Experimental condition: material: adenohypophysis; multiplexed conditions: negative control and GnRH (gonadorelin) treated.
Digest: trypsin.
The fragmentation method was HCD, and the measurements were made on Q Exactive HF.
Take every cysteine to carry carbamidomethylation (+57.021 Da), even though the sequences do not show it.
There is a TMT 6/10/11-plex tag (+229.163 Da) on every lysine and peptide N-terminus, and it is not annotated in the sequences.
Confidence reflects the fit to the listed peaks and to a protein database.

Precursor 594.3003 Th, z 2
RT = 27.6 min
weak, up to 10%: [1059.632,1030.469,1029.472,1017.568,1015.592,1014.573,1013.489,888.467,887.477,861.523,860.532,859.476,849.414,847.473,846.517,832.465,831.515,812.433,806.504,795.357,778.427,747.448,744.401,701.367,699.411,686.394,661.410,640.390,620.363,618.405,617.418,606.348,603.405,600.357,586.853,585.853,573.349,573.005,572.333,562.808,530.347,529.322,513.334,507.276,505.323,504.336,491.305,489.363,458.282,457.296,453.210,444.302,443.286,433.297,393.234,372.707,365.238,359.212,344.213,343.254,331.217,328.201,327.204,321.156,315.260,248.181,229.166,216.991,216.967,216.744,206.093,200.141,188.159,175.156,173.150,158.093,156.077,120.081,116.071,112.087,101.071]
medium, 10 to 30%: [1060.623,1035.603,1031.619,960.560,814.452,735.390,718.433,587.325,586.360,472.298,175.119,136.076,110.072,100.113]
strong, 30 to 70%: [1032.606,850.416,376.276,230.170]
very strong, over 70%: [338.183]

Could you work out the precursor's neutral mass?
That works out to 1186.586 Da: (m/z − 1.00728) × 2.

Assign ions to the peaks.
  175.119 y1
  338.183 y2
  453.210 y3
  795.357 y6
  393.234 b1
  507.276 b2
  620.363 b3
  735.390 b4
  850.416 b5
  1013.489 b6
  158.093 y1-NH3
  321.156 y2-NH3
  365.238 a1
  112.087 R-NH3 immonium
  136.076 Y immonium
  230.170 tag ion

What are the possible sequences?
YNLDDYR
Confidence: 99%

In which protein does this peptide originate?
E3 ubiquitin-protein ligase UBR4 (Ubr4, Q2TL32), residues 4331 to 4337.

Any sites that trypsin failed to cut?
Count: 0.

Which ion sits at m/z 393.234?
The peak at m/z 393.234 is the ion b1, which here means the first residue (Y), charge 1+.

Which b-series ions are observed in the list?
b1, b2, b3, b4, b5 and b6.